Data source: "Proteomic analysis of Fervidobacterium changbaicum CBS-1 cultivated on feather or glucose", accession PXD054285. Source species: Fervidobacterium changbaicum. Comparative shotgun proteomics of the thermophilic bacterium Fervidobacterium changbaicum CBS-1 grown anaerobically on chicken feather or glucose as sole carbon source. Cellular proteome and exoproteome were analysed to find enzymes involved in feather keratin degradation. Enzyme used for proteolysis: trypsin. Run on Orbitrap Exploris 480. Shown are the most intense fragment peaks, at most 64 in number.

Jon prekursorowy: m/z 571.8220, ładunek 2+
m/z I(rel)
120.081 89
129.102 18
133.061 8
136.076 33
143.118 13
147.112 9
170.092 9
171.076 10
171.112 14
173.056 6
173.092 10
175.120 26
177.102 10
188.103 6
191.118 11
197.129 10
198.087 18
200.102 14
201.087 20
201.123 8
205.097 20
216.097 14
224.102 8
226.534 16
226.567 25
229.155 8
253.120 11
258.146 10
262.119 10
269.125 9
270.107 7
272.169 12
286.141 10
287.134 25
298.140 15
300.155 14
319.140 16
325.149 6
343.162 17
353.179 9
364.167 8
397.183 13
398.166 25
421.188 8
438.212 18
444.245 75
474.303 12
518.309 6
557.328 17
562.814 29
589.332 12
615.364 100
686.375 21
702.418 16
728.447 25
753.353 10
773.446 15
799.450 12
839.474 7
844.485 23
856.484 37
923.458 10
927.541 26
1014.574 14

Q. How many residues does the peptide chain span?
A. 10 amino acid residues.

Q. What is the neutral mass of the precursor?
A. 1141.629 Da; that is (m/z − 1.00728) times 2.

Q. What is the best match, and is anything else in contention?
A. QSAQLPVLMR - 0.99

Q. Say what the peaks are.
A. 175.120 y1; 518.309 y4; 615.364 y5; 728.447 y6; 927.541 y8; 1014.574 y9; 216.097 b2; 287.134 b3; 839.474 y7-NH3; 198.087 b2-H2O; 269.125 b3-H2O; 270.107 b3-NH3; 397.183 b4-H2O; 398.166 b4-NH3; 188.103 a2; 562.814 precursor-H2O^2

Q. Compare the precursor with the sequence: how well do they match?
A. Calculation gives m/z 571.8212, hence an error of +1.5 ppm.

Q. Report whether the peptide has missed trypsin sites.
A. None.